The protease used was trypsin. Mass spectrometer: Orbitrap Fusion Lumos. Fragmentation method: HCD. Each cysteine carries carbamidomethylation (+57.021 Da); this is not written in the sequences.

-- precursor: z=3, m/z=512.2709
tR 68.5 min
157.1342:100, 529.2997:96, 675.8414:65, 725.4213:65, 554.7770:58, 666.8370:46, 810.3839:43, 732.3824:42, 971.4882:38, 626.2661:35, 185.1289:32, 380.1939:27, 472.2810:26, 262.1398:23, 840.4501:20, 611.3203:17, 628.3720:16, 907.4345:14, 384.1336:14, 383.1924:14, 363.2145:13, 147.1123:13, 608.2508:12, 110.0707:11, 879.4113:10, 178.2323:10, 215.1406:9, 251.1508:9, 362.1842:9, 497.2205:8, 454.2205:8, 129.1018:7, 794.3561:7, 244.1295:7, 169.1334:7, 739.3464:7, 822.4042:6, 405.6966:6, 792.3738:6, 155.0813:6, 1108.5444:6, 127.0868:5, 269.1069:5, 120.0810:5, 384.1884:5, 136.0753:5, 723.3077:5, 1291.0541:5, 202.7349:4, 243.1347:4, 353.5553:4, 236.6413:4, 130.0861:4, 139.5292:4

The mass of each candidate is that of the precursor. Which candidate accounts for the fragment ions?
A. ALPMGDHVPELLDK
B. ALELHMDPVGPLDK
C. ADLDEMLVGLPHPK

B, ALELHMDPVGPLDK. b and y ions matched: 5 for A, 20 for B and 2 for C.

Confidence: 99%
Peak assignments:
* 110.0707 = H immonium
* 127.0868 = int. GP-CO
* 129.1018 = y1-H2O
* 130.0861 = y1-NH3
* 147.1123 = y1
* 155.0813 = int. GP
* 157.1342 = a2
* 185.1289 = b2
* 215.1406 = int. LE-CO
* 236.6413 = y4²⁺
* 243.1347 = int. LE
* 244.1295 = y2-H2O
* 251.1508 = int. LH
* 262.1398 = y2
* 269.1069 = int. HM
* 362.1842 = int. ELH-H2O
* 363.2145 = y7²⁺
* 380.1939 = int. ELH
* 383.1924 = int. GPLD
* 384.1336 = int. HMD
* 405.6966 = b7²⁺
* 454.2205 = b8²⁺
* 472.2810 = y4
* 497.2205 = int. LHMD
* 529.2997 = y5
* 554.7770 = y10²⁺
* 611.3203 = y11²⁺
* 628.3720 = y6
* 666.8370 = y12-H2O²⁺
* 675.8414 = y12²⁺
* 725.4213 = y7
* 732.3824 = y13²⁺
* 792.3738 = b7-H2O
* 810.3839 = b7
* 840.4501 = y8
* 907.4345 = b8
* 971.4882 = y9
* 1108.5444 = y10